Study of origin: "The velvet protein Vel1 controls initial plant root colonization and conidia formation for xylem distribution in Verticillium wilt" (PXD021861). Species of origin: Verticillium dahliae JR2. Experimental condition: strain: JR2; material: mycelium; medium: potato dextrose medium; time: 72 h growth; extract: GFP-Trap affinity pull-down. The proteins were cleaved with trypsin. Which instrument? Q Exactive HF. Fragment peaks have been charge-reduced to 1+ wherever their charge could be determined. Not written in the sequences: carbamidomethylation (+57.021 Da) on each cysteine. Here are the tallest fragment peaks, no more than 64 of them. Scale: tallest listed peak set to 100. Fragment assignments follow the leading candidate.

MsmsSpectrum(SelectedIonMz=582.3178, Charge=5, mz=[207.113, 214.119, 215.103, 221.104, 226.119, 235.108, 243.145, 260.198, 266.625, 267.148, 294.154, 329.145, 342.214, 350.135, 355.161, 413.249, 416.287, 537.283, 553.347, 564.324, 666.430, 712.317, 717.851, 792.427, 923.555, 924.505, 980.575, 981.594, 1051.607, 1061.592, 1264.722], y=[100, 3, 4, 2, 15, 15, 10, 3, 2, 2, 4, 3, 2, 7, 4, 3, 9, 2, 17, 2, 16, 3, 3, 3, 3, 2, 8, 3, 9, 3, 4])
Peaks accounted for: 260.20 y2 | 416.29 y4 | 553.35 y5 | 666.43 y6 | 923.56 y9 | 980.58 y10 | 1051.61 y11 | 1264.72 y14 | 235.11 b2 | 350.14 b3 | 207.11 a2 | 214.12 internal VN | 215.10 internal DV | 226.12 internal PGA | 243.15 internal NK | 294.15 internal HGV | 329.15 internal DVN | 342.21 internal VNK | 355.16 internal PGAE
Sequence: SFDVNKPGAEIDELKGGVAGGSILHGVLK, 90%
Modifications: none
Formula: C129H211N35O41
Calculated monoisotopic mass: 2906.5502 Da
Error: +0.8 ppm
Explained intensity: 89%
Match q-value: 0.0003
Source protein: Eukaryotic translation initiation factor 2 subunit gamma (BJF96_g4736, A0A2J8CYL5)
Order not fixed by the main ion series: S1-F2, V4-K15, G16-V18, G21-I23, G26-V27, L28-K29